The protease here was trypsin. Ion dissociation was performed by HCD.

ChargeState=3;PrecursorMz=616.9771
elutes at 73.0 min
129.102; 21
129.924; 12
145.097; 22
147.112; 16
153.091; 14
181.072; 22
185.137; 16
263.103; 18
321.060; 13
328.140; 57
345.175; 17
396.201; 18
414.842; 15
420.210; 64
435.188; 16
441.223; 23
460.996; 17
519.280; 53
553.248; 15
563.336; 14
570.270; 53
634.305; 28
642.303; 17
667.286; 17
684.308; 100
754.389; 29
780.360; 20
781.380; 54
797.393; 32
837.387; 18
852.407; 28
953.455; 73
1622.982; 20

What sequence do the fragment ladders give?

The precursor at m/z 616.9771 with charge 3+ has a neutral mass of 1847.909 Da.

Here is the y series, read from the C-terminus and starting from water plus a proton (19.018):
y1 147.112: +128.094 = K
y? 420.210: +273.098 = perhaps C(+57.02) + L/I, or S + W (order unknown)
y? 519.280: +99.070 = V
y? 634.305: +115.025 = D
y? 781.380: +147.075 = F
y? 852.407: +71.027 = A
y? 953.455: +101.048 = T
Remaining mass between the last y ion and MH+: 895.46 = a gap (residues unknown)

b series, read from the N-terminus, starting from a proton (1.007):
b1 181.072: +180.065 = H with the terminal +43.01
b2 328.140: +147.068 = F
b3 441.223: +113.083 = L/I
b4 570.270: +129.047 = E
b5 684.308: +114.038 = N
b6 797.393: +113.085 = L/I

Across the two ladders, b 797.393 to the complement of y 953.455: 99.08 = V

Result: [+43.0058]-HFLENLVTAFDV[273.098]K, incomplete where a mass is shown. Mass does not tell L from I, so L stands for either.

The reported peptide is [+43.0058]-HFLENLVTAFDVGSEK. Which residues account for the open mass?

GSE weighs 273.096, for the gap of 273.098.
Its calculated mass is 1847.905 Da, and the precursor gives 1847.909.

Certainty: confident, 99%
Fragment ions:
| m/z | ion |
|---|---|
| 147.112 | y1 |
| 420.210 | y4 |
| 519.280 | y5 |
| 634.305 | y6 |
| 781.380 | y7 |
| 852.407 | y8 |
| 953.455 | y9 |
| 181.072 | b1 |
| 328.140 | b2 |
| 441.223 | b3 |
| 570.270 | b4 |
| 684.308 | b5 |
| 797.393 | b6 |
| 129.102 | y1-H2O |
| 345.175 | y3-H2O |
| 667.286 | b5-NH3 |
| 780.360 | b6-NH3 |
| 263.103 | internal-FD |
| 435.188 | internal-TAFD |